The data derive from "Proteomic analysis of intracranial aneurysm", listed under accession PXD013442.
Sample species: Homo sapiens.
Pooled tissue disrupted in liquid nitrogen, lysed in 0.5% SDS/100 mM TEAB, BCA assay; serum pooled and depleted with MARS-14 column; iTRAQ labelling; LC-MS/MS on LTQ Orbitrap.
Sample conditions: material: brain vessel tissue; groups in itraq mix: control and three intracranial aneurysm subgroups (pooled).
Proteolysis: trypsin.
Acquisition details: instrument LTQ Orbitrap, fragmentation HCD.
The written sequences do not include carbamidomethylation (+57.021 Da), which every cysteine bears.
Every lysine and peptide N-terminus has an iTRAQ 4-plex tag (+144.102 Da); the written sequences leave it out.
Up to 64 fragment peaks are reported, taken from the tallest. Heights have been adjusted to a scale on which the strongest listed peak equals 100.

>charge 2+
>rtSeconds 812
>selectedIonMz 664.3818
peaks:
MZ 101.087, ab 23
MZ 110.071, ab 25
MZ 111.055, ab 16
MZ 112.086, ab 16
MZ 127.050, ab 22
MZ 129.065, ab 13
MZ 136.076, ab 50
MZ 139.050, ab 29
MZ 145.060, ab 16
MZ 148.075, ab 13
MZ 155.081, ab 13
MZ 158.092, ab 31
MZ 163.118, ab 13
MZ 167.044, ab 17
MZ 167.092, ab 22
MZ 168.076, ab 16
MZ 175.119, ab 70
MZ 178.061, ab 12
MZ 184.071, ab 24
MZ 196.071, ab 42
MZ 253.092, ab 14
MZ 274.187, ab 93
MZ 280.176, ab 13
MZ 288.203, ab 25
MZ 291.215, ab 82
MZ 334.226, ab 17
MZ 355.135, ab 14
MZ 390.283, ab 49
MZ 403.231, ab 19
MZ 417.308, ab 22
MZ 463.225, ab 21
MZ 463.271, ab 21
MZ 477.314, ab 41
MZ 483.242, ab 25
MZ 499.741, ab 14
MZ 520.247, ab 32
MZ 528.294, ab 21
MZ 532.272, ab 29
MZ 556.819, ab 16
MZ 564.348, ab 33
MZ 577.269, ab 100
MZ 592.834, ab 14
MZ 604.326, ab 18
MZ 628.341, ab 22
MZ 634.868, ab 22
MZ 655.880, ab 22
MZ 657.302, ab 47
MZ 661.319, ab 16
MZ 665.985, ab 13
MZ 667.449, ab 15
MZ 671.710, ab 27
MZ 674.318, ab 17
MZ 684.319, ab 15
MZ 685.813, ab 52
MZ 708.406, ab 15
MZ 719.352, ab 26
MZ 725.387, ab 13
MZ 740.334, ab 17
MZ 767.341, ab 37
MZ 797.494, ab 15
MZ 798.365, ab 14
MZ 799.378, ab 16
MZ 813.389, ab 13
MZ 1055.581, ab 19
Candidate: KIHEEEVR, probability 0.99
Modifications: only the fixed ones
Formula: C52[13C]6H98N16[15N]2O17
Bond coverage: 6 of 7
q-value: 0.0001
Precursor neutral mass: 1326.749 Da
Order taken from the database: I2-H3
Fragment assignments:
Imm-H 110.071
Imm-R-NH3 112.086
y1-NH3 158.092
y1 175.119
y2 274.187
y3 403.231
b1 417.308
b5++ 463.271
y4 532.272
y5 661.319
b3 667.449